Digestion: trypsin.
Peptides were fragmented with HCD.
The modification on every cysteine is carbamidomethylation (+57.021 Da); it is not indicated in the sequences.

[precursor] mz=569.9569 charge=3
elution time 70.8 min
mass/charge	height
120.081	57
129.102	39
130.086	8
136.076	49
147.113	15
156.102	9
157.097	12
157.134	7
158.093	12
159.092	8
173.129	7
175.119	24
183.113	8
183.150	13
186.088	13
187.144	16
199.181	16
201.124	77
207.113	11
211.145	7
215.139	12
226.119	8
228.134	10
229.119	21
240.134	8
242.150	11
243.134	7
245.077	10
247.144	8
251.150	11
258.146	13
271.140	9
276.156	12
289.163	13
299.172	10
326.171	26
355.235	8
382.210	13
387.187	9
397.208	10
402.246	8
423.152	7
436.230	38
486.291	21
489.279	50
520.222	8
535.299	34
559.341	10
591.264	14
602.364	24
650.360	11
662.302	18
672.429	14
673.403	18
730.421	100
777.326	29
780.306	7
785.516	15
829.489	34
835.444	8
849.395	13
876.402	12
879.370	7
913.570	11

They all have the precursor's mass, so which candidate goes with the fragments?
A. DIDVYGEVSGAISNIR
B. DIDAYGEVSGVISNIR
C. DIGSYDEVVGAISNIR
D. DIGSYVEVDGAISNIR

C. Matched b and y ions stand at 7 for A, 5 for B, 10 for C and 7 for D.

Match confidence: secure, 99%
Labelled peaks: 136.076 immonium Y | 158.093 y1-NH3 | 175.119 y1 | 201.124 a2 | 228.134 internal-VGA | 229.119 b2 | 242.150 internal-GAI | 258.146 a3 | 402.246 y3 | 423.152 internal-GSYD | 489.279 y4 | 602.364 y5 | 673.403 y6 | 730.421 y7 | 780.306 b7 | 829.489 y8 | 879.370 b8
Looks chimeric with: ILQILAEIVK, charge 2, m/z 570.38; its peaks: 147.113 y1 | 355.235 b3 | 559.341 y5 | 672.429 y6 | 785.516 y7 | 913.570 y8